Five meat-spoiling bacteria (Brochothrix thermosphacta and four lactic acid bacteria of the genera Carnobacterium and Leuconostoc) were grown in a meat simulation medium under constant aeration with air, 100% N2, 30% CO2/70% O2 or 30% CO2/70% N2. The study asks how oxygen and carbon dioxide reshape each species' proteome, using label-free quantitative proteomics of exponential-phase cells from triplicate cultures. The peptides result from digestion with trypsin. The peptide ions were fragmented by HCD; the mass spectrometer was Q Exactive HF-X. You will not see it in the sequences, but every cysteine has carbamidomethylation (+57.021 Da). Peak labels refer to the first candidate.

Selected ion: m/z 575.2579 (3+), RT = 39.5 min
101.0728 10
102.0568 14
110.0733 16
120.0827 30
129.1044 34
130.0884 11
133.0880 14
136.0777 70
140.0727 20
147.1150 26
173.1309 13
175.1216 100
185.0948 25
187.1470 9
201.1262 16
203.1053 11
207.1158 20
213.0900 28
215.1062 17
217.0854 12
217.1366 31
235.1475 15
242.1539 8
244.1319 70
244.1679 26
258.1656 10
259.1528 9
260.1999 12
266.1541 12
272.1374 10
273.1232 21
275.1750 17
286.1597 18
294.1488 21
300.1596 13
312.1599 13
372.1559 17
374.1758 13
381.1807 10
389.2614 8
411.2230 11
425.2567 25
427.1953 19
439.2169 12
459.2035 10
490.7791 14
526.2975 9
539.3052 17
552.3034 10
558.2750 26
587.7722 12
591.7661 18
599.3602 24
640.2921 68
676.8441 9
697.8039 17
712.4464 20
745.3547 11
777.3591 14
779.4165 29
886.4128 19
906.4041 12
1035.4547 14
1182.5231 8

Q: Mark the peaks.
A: 372.1559: y3 +HES | 777.3591: y7 | 906.4041: y8 +E | 1035.4547: y9 +E | 1182.5231: y10 +F | 591.7661: y10++ | 640.2921: y11++ +P | 697.8039: y12++ +D | 745.3547: b13++ | 217.0854: y2-H2O | 213.0900: b2-H2O | 312.1599: b3-H2O | 427.1953: b4-H2O | 102.0568: a1 | 203.1053: a2 | 374.1758: int(PFE) | 558.2750: int(YKHE) | 110.0733: immonium H | 120.0827: immonium F | 136.0777: immonium Y

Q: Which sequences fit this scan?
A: ETVDPFEEGGYKHES
Estimated confidence: 0.90
Next best: none

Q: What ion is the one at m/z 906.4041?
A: m/z 906.4041 is y8: the last 8 residues (EGGYKHES), charge 1+.